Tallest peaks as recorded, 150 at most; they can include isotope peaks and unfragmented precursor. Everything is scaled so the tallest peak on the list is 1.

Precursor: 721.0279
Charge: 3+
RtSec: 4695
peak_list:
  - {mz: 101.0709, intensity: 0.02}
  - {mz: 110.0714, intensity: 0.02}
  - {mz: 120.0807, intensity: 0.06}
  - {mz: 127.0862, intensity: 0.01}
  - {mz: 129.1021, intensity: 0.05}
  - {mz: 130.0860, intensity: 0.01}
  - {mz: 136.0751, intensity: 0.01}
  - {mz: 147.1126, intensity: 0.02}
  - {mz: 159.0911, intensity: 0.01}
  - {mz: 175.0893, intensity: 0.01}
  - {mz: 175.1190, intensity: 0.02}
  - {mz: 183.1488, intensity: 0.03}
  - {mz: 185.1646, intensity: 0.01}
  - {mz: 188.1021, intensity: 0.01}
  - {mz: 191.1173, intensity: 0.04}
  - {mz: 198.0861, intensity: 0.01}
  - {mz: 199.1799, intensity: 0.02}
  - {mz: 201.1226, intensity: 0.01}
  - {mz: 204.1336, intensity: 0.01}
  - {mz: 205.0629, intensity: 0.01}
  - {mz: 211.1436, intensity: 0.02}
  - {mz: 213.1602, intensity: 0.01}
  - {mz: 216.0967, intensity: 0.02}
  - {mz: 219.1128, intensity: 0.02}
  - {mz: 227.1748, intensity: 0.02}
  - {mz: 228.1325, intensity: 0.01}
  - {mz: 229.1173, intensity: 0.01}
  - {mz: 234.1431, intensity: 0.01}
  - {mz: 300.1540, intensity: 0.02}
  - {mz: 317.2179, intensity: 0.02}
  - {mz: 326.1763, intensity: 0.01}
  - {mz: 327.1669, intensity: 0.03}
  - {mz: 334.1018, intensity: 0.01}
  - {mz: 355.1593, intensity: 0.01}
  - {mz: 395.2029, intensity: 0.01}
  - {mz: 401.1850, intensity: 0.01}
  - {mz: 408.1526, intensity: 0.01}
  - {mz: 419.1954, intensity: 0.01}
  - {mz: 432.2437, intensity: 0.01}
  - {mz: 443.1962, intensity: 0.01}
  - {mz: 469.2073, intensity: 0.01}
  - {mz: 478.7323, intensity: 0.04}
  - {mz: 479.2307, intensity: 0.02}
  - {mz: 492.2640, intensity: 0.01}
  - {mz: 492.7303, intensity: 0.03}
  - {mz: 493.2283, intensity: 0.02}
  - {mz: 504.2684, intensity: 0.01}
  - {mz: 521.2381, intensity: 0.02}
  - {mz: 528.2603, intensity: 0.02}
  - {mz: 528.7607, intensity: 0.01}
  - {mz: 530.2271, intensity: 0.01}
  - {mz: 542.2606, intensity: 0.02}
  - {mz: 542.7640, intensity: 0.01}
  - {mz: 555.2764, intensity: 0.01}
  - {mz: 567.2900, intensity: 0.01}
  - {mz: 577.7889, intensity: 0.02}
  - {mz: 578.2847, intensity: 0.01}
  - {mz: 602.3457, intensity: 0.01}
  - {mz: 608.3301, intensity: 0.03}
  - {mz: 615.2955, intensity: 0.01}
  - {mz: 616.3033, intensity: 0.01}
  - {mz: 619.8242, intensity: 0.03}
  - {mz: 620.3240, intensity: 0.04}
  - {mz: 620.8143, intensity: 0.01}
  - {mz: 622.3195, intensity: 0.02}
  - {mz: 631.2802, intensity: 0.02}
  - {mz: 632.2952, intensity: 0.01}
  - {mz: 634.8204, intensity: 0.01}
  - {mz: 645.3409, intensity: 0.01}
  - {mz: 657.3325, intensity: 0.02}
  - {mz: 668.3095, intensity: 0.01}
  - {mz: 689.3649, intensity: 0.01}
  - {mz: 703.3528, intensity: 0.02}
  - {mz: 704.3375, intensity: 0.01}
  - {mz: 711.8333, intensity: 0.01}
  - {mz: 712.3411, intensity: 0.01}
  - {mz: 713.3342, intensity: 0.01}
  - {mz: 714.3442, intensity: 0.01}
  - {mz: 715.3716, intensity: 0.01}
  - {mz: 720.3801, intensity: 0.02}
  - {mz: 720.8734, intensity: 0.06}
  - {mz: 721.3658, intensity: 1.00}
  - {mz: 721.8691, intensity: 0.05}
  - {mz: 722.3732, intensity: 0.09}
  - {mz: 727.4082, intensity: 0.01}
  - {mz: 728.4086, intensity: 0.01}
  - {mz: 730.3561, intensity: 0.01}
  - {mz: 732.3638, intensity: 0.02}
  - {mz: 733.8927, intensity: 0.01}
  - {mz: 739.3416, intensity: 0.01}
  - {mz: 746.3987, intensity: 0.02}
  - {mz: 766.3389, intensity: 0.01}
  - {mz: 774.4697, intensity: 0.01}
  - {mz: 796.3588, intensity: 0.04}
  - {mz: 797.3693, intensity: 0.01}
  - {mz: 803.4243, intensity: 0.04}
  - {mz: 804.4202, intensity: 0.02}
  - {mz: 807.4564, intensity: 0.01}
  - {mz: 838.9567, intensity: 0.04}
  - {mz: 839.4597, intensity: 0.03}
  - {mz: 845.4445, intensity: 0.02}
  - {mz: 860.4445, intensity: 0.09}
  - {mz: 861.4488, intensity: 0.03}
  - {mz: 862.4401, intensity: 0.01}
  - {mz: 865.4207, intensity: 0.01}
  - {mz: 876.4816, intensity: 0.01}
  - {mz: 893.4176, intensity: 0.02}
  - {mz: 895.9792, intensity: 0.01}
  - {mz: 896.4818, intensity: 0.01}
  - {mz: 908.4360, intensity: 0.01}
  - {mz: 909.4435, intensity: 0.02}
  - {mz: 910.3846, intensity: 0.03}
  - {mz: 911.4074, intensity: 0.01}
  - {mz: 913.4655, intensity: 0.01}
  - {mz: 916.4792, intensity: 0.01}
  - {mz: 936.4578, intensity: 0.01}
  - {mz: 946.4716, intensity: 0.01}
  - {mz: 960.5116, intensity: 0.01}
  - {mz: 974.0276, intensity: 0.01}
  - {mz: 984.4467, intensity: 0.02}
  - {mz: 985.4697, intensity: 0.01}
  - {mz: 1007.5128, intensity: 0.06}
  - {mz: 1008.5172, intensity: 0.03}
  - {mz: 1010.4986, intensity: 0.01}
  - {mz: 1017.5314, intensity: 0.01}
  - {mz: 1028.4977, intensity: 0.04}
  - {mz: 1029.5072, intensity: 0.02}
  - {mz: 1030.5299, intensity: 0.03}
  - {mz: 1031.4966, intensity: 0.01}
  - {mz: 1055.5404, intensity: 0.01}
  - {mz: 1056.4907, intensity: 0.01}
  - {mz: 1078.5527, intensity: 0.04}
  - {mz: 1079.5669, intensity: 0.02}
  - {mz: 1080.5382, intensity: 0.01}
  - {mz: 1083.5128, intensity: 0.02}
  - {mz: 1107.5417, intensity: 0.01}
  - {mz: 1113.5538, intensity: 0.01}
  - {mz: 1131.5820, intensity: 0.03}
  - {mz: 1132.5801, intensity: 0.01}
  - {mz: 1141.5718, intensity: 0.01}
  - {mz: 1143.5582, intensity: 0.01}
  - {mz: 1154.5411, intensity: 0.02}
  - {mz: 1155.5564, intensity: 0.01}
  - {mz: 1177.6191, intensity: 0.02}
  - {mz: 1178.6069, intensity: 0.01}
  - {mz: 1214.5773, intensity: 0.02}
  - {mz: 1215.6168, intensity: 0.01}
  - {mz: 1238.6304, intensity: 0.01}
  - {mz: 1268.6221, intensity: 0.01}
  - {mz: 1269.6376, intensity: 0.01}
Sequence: AFKDGGHDGVVAFGGGSGLDLGK [0.99]
Chemical formula: C95H145N27O31
Mass error: +0.9 ppm
Bond coverage: 14 of 22
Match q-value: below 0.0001
Neutral mass: 2160.062 Da
Stretches of unproven order: A1-F2, K3-H7, D8-G9, G16-S17, G18-L19
Labelled peaks:
860.4445: y_10
120.0807: immonium F
1007.5128: y_11
129.1021: y_1-H2O
1078.5527: y_12
191.1173: a_2
803.4243: y_9
861.4488: y_10 isotope
492.7303: b_10++
1008.5172: y_11 isotope
147.1126: y_1
542.2606: b_11++
110.0714: immonium H
219.1128: b_2
984.4467: b_10
493.2283: b_10++ isotope
1177.6191: y_13
577.7889: b_12++
1083.5128: b_11
317.2179: y_3
746.3987: y_8
204.1336: y_2
443.1962: b_9++
542.7640: b_11++ isotope
432.2437: y_4
130.0860: y_1-NH3
602.3457: y_6
713.3342: b_7
865.4207: b_19++
Likely co-fragmented peptide: QSGVNPIVVHGGGPQIGAM[+15.9949]LSK [z=3] - b_2 216.0967, y_2 234.1431, y_6 622.3195, y_9 960.5116, y_10 1017.5314, y_12 1131.5820

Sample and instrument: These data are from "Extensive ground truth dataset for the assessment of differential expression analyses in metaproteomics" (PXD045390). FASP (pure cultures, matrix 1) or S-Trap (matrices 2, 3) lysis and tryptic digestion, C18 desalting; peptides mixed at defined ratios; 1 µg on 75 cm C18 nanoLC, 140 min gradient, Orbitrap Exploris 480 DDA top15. The enzyme used for digestion was trypsin. Instrument used: Orbitrap Exploris 480. Fragmentation used: HCD.